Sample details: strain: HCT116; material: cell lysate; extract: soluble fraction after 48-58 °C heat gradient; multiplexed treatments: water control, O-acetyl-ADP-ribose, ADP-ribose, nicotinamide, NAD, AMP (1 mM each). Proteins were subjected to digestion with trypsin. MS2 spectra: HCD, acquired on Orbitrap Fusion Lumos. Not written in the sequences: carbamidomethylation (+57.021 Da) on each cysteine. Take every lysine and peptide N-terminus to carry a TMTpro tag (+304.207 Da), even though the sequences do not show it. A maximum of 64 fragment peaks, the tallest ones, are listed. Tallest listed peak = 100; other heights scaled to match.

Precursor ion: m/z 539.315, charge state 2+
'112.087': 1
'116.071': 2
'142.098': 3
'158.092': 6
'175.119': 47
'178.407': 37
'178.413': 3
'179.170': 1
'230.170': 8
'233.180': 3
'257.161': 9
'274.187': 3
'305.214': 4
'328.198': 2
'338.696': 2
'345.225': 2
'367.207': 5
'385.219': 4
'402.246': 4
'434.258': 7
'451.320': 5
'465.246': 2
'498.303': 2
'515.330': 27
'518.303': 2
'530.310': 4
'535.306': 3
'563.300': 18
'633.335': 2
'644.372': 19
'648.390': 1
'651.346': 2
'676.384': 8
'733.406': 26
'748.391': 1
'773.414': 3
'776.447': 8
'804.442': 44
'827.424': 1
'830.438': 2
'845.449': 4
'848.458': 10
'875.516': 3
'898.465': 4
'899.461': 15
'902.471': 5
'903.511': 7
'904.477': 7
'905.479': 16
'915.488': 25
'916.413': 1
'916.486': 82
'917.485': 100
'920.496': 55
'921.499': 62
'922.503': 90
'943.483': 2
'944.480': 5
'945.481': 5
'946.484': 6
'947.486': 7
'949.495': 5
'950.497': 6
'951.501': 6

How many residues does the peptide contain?
It contains 7 residues.

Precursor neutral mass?
Multiplying (m/z − 1.00728) by 2 gives a neutral mass of 1076.615 Da.

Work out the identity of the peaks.
| m/z | ion |
|---|---|
| 175.119 | y1 |
| 274.187 | y2 |
| 345.225 | y3 |
| 402.246 | y4 |
| 515.330 | y5 |
| 644.372 | y6 |
| 434.258 | b1 |
| 563.300 | b2 |
| 676.384 | b3 |
| 733.406 | b4 |
| 804.442 | b5 |
| 903.511 | b6 |
| 158.092 | y1-NH3 |
| 257.161 | y2-NH3 |
| 328.198 | y3-NH3 |
| 385.219 | y4-NH3 |
| 498.303 | y5-NH3 |
| 535.306 | a2 |
| 648.390 | a3 |
| 776.447 | a5 |
| 875.516 | a6 |
| 530.310 | parent-H2O²⁺ |
| 112.087 | imm. R-NH3 |
| 305.214 | whole tag |

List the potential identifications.
EELGAVR (confidence 99%)